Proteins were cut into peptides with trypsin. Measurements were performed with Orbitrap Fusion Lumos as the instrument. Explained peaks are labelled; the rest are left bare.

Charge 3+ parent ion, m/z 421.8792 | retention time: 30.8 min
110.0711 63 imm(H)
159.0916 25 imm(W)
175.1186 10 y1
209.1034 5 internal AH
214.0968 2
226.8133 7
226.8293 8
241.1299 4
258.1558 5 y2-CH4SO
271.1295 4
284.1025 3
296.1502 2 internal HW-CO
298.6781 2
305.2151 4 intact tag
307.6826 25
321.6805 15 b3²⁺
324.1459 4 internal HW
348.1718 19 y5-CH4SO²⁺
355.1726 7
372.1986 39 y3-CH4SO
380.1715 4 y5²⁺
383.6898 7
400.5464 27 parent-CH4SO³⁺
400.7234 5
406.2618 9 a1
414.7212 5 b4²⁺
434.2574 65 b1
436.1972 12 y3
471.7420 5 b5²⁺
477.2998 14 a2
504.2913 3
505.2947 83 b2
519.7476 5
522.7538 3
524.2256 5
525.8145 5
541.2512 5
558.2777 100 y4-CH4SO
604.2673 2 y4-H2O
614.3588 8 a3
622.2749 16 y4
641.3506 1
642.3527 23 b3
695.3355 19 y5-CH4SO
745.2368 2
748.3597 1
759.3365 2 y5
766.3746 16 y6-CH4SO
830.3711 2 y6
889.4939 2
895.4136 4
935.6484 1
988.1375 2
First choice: [TMTpro]-Q[Deamidated]AHWNM[Oxidation]R 99%
Molecular formula: C48[13C]7H83N15[15N]2O15S | Explained intensity: 84% | Bond coverage: 6 of 6 | Observed mass: 1262.616 Da | Residues the ladder does not order: none